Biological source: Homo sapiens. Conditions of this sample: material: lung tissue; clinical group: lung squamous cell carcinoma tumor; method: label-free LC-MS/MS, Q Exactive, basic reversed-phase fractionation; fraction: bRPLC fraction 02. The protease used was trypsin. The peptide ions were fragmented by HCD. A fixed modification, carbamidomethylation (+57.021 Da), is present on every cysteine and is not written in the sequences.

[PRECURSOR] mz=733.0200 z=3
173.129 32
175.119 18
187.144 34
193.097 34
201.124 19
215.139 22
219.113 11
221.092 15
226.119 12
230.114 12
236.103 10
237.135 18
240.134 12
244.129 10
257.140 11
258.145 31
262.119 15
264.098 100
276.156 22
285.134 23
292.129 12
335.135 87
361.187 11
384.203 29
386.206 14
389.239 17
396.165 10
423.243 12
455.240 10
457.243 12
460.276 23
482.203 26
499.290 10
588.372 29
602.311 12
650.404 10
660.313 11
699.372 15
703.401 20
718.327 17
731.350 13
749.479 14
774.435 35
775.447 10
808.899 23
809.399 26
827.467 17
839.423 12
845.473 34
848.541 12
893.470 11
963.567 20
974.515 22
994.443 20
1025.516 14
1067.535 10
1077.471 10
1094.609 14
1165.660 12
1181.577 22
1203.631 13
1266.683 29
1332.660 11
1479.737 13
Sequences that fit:
1) [Carbamyl]-GYAFVHFETQEAADKAIEK, probability 0.90
Chemical formula: C99H145N25O32 | Monoisotopic mass: 2196.0487 Da | Precursor error: -4.8 ppm | Explained intensity: 61% | Bonds covered: 15 of 18 | Organism: Homo sapiens | Measured neutral mass: 2196.038 Da | Order taken from the database: G1-Y2, T9-Q10, E18-K19
Labelled peaks: y2 +EK = 276.156, y3 +I = 389.239, y4 +A = 460.276, y5 +K = 588.372, y6 +D = 703.401, y7 +A = 774.435, y8 +A = 845.473, y8^2 = 423.243, y9 +E = 974.515, y11 +TQ = 1203.631, y11^2 = 602.311, y12 +E = 1332.660, y13 +F = 1479.737, y14^2 +H = 808.899, b2 +[Carbamyl]-GY = 264.098, b3 +A = 335.135, b4 +F = 482.203, b6 +VH = 718.327, b8 +FE = 994.443, y2-18 = 258.145, y8-18 = 827.467, b9-18 = 1077.471, a2 = 236.103, internal AF = 219.113, internal TQ = 230.114, internal VH = 237.135, internal DK = 244.129, internal HF-28 = 257.140, internal HF = 285.134, internal FVH = 384.203, internal AADK = 386.206, internal AFVH = 455.240, y14^2 13C = 809.399